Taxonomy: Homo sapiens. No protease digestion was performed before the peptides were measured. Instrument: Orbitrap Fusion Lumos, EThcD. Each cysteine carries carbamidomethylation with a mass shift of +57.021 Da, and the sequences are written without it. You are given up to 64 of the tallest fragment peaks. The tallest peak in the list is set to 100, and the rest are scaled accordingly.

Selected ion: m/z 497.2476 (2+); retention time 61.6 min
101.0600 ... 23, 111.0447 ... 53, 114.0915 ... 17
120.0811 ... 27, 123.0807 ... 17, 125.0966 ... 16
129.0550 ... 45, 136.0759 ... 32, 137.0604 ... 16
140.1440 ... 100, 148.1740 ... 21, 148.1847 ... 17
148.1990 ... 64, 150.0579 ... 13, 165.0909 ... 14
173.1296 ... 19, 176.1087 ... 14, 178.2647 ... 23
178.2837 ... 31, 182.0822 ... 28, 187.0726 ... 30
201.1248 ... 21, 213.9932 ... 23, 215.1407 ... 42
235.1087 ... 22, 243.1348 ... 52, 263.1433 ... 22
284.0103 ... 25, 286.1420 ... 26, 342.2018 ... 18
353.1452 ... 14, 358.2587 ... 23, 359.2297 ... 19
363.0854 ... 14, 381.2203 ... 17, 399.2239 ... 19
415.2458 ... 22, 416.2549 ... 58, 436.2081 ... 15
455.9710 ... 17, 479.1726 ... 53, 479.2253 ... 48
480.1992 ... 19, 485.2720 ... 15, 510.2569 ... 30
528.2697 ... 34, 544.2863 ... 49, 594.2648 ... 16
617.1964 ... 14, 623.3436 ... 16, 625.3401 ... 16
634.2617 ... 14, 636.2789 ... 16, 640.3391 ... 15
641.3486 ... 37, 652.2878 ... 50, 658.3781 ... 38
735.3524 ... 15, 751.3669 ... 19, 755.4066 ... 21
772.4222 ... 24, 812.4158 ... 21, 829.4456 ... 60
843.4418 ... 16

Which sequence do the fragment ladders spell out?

At charge 2+, a precursor m/z of 497.2476 gives a neutral mass of 992.481 Da.

Beginning at water plus a proton (19.018), read the y ions from the C-terminus:
y1 182.0822: +163.0644 = Y
y3 353.1452: +171.0630 = a mass that would fit G + N
y? 652.2878: +299.1426 = a gap of unknown composition
y? 751.3669: +99.0791 = V
End of the y ladder to MH+: 242.12 = a mass that would fit E + L/I, or K + N, or N + Q

Beginning at a proton (1.007), read the b ions from the N-terminus:
b2 243.1348: +242.1275 = a mass that would fit E + L/I, or K + N
b3 342.2018: +99.0670 = V
b4 399.2239: +57.0221 = G
b5 528.2697: +129.0458 = E
b6 641.3486: +113.0789 = L/I
b7 755.4066: +114.0580 = N
b8 812.4158: +57.0092 = G
From the last b ion to the whole peptide (MH+, less water): 163.06 = Y

Putting the steps together: <gap 242.1275>VGELNGY. This is not a full sequence. L = Leu or Ile.

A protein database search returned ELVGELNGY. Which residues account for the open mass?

242.1275: EL, 242.127 by calculation
Whole peptide: calculated 992.481 Da, measured 992.481.

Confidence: 0.99
Marked peaks:
| m/z | ion |
|---|---|
| 182.08 | y1+ |
| 353.15 | y3+ |
| 652.29 | y6+ |
| 751.37 | y7+ |
| 636.28 | z6+ |
| 735.35 | z7+ |
| 243.13 | b2+ |
| 342.20 | b3+ |
| 399.22 | b4+ |
| 528.27 | b5+ |
| 641.35 | b6+ |
| 755.41 | b7+ |
| 812.42 | b8+ |
| 359.23 | c3+ |
| 416.25 | c4+ |
| 658.38 | c6+ |
| 772.42 | c7+ |
| 829.45 | c8+ |
| 381.22 | b4-H2O+ |
| 510.26 | b5-H2O+ |
| 623.34 | b6-H2O+ |
| 415.25 | c4-H+ |
| 544.29 | c5-H+ |
| 215.14 | a2+ |
| 286.14 | int(VGE) |
| 136.08 | Imm-Y |